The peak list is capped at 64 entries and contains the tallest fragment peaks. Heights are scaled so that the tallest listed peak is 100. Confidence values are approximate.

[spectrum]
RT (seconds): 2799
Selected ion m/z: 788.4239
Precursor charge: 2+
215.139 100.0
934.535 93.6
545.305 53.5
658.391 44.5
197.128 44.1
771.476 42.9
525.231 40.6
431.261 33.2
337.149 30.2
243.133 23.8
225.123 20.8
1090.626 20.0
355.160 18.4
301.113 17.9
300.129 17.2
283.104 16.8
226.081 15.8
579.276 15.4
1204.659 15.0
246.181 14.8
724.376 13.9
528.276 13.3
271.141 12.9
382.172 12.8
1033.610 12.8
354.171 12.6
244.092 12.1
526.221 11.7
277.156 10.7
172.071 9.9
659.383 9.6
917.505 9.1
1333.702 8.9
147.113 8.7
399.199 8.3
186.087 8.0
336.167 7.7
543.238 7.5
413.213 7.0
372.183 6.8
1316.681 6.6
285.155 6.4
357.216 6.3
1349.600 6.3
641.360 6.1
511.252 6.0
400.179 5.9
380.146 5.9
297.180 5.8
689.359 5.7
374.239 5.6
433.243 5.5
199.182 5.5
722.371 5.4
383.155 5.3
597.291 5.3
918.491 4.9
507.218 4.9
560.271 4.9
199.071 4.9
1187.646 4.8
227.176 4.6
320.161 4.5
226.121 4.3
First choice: EIENGVYLINGQVK [firm]
Formula: C70H114N18O23
Monoisotopic mass: 1574.8304 Da
Error: +1.8 ppm
Bonds covered: 12 of 13
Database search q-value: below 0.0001
Species: Homo sapiens
Neutral mass: 1574.833 Da
Peak assignments: y_1 147.11 | int NG 172.07 | int GQ 186.09 | int LI-CO 199.18 | a_2 215.14 | b_2-H2O 225.12 | int EN-H2O 226.08 | int LI 227.18 | b_2 243.13 | int EN 244.09 | y_2 246.18 | int NGV 271.14 | int YL 277.16 | int ENG-H2O 283.10 | int ING 285.16 | int NGQ 300.13 | int ENG 301.11 | int GVY 320.16 | b_3-H2O 354.17 | y_3-NH3 357.22 | b_3 372.18 | y_3 374.24 | int NGQV 399.20 | int ENGV 400.18 | int INGQ 413.21 | y_4 431.26 | int GVYL 433.24 | b_5-H2O 525.23 | b_5-NH3 526.22 | y_5-NH3 528.28 | b_5 543.24 | y_5 545.31 | y_6-NH3 641.36 | y_6 658.39 | y_7 771.48 | y_8-NH3 917.51 | y_8 934.54 | y_9 1033.61 | y_10 1090.63 | y_11-NH3 1187.65 | y_11 1204.66 | y_12-NH3 1316.68 | y_12 1333.70

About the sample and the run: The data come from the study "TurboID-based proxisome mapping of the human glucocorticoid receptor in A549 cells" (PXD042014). Sample species: Homo sapiens. Recorded for this sample: strain: A549; material: cells; extract: streptavidin pull-down of biotinylated proteins. Digest: trypsin. Which instrument and fragmentation? Q Exactive HF and HCD.